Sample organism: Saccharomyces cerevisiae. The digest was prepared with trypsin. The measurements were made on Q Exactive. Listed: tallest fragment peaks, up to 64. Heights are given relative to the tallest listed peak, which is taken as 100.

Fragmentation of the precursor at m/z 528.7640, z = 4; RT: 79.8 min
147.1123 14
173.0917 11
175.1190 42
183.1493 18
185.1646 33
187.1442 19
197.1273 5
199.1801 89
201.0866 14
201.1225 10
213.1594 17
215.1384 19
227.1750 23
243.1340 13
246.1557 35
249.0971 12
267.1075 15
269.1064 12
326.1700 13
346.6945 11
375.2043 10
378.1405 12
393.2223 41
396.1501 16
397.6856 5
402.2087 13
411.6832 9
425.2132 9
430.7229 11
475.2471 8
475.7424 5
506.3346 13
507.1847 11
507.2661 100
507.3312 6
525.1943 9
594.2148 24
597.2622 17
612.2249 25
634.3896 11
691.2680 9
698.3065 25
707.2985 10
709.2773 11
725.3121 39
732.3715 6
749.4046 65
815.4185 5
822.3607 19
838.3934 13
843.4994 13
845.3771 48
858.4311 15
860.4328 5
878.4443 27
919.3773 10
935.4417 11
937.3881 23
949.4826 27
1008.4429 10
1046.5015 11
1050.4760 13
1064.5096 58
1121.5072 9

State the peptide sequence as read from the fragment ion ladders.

Precursor record: m/z 528.7640 | charge 4+ | neutral mass 2111.027 Da.

The y series is read from the C-terminus and starts from water plus a proton (19.018):
y1 175.1190: +156.1012 = R
y2 246.1557: +71.0367 = A
y3 393.2223: +147.0666 = F
y4 507.2661: +114.0438 = N
y? 749.4046: +242.1385 = a gap that could be E + L/I, or K + N
y? 878.4443: +129.0397 = E
y? 949.4826: +71.0383 = A
y? 1064.5096: +115.0270 = D
Difference between MH+ and the last y ion: 1047.52 = a gap that this step does not resolve

The b series goes from the N-terminus, and its starting value is a proton (1.007):
b2 227.1750: +226.1677 = perhaps L/I + L/I
b? 838.3934: +611.2184 = a gap that this step does not resolve
b? 935.4417: +97.0483 = P

The complement of y 1064.5096 lies 113.09 from b 935.4417: L/I

These steps get as far as <226.1677><611.2184>PLDAE<242.1385>NFAR, leaving the gaps open. Read L as L or I.

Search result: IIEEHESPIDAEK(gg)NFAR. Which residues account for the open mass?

226.1677 Da is II, whose residues add up to 226.168.
611.2184 Da is EEHES, whose residues add up to 611.219.
242.1385 Da is K(gg), whose residues add up to 242.138.
Whole peptide: calculated 2111.028 Da, measured 2111.027.

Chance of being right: 90%
Fragment annotation:
ion	m/z
internal AE-CO	173.0917
y1	175.1190
a2	199.1801
internal AE	201.0866
internal IE-CO	215.1384
b2	227.1750
internal IE	243.1340
y2	246.1557
internal EH-H2O	249.0971
internal EH	267.1075
internal PID	326.1700
y5 2+	375.2043
internal EEH-H2O	378.1405
y3	393.2223
internal EEH	396.1501
y6-H2O 2+	430.7229
y7 2+	475.2471
y4	507.2661
internal EEHE	525.1943
y5-NH3	732.3715
y5	749.4046
b7	838.3934
y6-H2O	860.4328
y6	878.4443
b8	935.4417
y7	949.4826
y8-H2O	1046.5015
y8	1064.5096